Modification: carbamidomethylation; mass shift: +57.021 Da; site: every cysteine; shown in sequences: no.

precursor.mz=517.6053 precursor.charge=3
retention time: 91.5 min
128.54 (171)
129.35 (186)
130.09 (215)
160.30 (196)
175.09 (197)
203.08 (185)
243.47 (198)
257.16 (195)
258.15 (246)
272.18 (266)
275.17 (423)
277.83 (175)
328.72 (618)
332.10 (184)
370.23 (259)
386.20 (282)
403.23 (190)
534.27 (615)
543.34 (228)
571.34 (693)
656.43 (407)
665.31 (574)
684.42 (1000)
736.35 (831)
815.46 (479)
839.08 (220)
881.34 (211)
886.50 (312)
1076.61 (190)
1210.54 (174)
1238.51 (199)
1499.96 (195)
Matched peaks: [(275.17, "y_2"), (403.23, "y_3"), (534.27, "y_4"), (665.31, "y_5"), (736.35, "y_6"), (571.34, "b_5"), (684.42, "b_6"), (815.46, "b_7"), (886.50, "b_8"), (130.09, "y_1-NH3"), (257.16, "y_2-H2O"), (258.15, "y_2-NH3"), (386.20, "y_3-NH3"), (543.34, "a_5"), (656.43, "a_6"), (175.09, "int MA-CO"), (203.08, "int MA")]
Putative peptide: LMRGLLMAMMQQK (very high)
Modified residues: none | Theoretical neutral mass: 1549.7965 Da | Precursor error: -1.6 ppm | Bond coverage: 7 of 12 | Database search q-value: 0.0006 | Species: Trichoplusia ni | Observed mass: 1549.794 Da

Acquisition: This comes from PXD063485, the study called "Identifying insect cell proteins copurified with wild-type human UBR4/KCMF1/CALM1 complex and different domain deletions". Species sampled: Trichoplusia ni. Sample conditions: strain: High Five cells; material: purified recombinant human UBR4/KCMF1/CALM1 complex with copurified insect proteins; extract: HisTrap affinity and size-exclusion purification. Digestion: trypsin. Mass spectrometer: Orbitrap Exploris 480. Fragmentation method: HCD.